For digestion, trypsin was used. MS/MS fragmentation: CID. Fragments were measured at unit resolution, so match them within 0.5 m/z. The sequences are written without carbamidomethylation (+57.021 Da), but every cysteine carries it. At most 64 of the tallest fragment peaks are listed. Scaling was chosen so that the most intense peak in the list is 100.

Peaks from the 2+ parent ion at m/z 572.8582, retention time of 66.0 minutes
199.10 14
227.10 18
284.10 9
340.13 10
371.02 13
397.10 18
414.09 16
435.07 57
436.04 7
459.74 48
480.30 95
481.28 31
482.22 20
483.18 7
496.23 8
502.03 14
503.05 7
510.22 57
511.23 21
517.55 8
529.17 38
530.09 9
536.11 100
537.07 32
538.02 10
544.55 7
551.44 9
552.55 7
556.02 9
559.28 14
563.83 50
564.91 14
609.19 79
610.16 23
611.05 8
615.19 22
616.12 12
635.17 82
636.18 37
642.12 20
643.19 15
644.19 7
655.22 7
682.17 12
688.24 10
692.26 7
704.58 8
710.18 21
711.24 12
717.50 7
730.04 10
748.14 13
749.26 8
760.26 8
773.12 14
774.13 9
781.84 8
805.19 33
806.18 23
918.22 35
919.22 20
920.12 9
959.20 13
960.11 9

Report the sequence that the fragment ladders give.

In neutral form, the 2+ precursor at m/z 572.8582 has a mass of 1143.702 Da.

y ladder from the C-terminus, baseline water + proton = 19.018:
y? 435.07: +416.05 = a gap, not read here
y? 536.11: +101.04 = T
y? 635.17: +99.06 = V
y? 748.14: +112.97 = L/I
y? 805.19: +57.05 = G
y? 918.22: +113.03 = L/I
Delta mass, final y ion to intact peptide (MH+): 226.49 = perhaps E + P, or L/I + L/I (order unknown)

b ions in order from the N-terminus, measured from a proton (1.007):
b2 227.10: +226.09 = perhaps E + P, or L/I + L/I (order unknown)
b3 340.13: +113.03 = L/I
b4 397.10: +56.97 = G
b5 510.22: +113.12 = L/I
b6 609.19: +98.97 = V
b7 710.18: +100.99 = T
Delta (MH+ - H2O - last b): 416.52 = a gap, not read here

Combined: [gap 226.09]LGLVT[gap 416.05]. These steps give only the mass of each gap. I and L are not distinguished.

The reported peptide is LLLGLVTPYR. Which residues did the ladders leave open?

LL weighs 226.168, for the gap of 226.09.
PYR weighs 416.217, for the gap of 416.05.
Its calculated mass is 1143.702 Da, and the precursor gives 1143.702.

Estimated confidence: 0.99
Peak labels:
ion	m/z
y3 +PYR	435.07
y4 +T	536.11
y5 +V	635.17
y6 +L	748.14
y7 +G	805.19
y8 +L	918.22
y8^2+	459.74
b2 +LL	227.10
b3 +L	340.13
b4 +G	397.10
b5 +L	510.22
b6 +V	609.19
b7 +T	710.18
b7-H2O	692.26
a2	199.10
prec-H2O^2+	563.83
y3 13C	436.04
b5 13C	511.23
y4 13C	537.07
b6 13C	610.16
y5 13C	636.18
b7 13C	711.24
y6 13C	749.26
y8 13C	919.22